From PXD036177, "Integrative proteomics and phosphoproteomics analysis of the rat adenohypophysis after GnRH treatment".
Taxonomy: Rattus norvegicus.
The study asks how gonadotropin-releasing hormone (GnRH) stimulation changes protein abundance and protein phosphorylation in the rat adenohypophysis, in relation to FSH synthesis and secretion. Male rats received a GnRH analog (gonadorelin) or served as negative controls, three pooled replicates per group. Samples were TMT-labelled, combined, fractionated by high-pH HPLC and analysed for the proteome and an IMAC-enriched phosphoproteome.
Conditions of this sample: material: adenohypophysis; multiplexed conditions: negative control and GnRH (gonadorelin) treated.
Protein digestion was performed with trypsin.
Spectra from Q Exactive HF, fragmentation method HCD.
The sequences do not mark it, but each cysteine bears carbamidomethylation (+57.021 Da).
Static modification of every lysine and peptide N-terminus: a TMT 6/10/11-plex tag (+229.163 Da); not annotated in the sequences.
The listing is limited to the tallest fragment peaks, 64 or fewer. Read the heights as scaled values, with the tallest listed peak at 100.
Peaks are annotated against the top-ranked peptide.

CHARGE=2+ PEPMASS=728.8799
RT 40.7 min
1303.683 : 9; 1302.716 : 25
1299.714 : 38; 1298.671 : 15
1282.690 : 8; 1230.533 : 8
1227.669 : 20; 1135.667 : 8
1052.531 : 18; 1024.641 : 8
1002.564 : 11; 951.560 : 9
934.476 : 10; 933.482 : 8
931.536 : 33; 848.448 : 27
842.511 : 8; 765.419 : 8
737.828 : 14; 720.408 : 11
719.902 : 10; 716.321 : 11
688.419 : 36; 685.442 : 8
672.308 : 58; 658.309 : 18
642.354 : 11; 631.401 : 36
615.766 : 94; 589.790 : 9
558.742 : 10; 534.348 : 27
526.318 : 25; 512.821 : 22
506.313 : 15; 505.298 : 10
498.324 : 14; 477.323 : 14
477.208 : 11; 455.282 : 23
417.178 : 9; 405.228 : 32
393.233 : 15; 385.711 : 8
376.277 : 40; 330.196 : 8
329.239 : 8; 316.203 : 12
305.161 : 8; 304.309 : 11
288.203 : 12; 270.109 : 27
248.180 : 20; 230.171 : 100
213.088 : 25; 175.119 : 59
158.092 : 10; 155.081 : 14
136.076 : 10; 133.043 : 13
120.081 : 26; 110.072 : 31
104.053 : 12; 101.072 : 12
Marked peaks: 230.171 = whole tag, 175.119 = y1, 405.228 = y3, 1052.531 = b7, 393.233 = b1, 506.313 = b2, 101.072 = immonium Q, 104.053 = immonium M, 158.092 = y1-NH3, 136.076 = immonium Y, 765.419 = b4
Sequence: YIMQATDVMR
Match probability: 0.90
PTMs: only the fixed ones; Elemental formula: C60[13C]4H106N15[15N]O18S2; Monoisotopic mass: 1455.7417 Da; Error: +2.4 ppm; Backbone bonds with an ion: 5 of 9; Residues whose order the peaks leave open: M3-Q4, A5-D7, V8-M9